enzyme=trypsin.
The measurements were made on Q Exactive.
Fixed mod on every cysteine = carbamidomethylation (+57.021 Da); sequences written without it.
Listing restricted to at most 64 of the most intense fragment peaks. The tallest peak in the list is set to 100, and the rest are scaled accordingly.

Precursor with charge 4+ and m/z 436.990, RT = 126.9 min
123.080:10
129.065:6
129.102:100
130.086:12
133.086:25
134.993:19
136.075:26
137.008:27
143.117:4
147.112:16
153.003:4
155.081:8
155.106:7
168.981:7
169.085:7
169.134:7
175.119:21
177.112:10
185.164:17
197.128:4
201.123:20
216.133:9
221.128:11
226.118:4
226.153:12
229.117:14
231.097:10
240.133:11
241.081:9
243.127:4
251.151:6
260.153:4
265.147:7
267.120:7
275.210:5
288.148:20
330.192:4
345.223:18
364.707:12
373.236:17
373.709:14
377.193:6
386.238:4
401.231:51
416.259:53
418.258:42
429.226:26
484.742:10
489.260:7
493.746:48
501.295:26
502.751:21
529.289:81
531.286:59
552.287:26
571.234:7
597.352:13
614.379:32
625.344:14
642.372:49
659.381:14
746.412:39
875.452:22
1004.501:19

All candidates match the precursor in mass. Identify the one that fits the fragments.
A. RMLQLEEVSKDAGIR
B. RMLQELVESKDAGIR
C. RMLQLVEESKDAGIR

Choice C (RMLQLVEESKDAGIR).

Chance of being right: 0.99
Matched peaks: 129.065 internal AG | 175.119 y1 | 201.123 internal VE-28 | 216.133 internal SK | 229.117 internal VE | 260.153 a2 | 265.147 b4^2 | 288.148 b2 | 330.192 y6^2 | 345.223 y3 | 364.707 y7-18^2 | 373.236 a3 | 373.709 y7^2 | 401.231 b3 | 416.259 y4 | 429.226 y8-18^2 | 493.746 y9-18^2 | 501.295 a4 | 502.751 y9^2 | 529.289 b4 | 531.286 y5 | 552.287 y10^2 | 614.379 a5 | 625.344 b5-17 | 642.372 b5 | 659.381 y6 | 746.412 y7 | 875.452 y8 | 1004.501 y9